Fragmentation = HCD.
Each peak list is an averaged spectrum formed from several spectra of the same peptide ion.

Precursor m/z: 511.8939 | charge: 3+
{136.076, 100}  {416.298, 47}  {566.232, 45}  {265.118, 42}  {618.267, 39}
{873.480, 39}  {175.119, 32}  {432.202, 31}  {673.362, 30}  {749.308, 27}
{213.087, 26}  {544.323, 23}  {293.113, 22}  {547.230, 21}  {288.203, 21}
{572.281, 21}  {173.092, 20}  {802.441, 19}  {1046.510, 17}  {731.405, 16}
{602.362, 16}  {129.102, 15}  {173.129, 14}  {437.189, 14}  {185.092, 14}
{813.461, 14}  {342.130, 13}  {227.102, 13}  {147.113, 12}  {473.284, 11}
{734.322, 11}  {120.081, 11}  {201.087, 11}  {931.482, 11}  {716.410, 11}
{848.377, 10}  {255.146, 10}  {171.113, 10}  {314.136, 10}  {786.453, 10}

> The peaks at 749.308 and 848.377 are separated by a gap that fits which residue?
Subtraction gives 99.069, which matches the residue mass of valine (V) (99.068).

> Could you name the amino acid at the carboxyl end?
Arginine [R].

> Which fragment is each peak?
175.119 = y1 | 432.202 = y3 | 547.230 = y4 | 618.267 = y5 | 749.308 = y6 | 848.377 = y7 | 201.087 = b2 | 255.146 = y2-NH3 | 173.092 = a2 | 314.136 = internal-SPE

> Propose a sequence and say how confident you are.
AETASPEVMADC(+57.02)PR (99%)

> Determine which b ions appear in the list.
b2.

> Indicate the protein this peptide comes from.
Quinoprotein glucose dehydrogenase (gcd, P15877), residues 275 to 288.

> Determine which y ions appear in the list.
y1, y3, y4, y5, y6 and y7.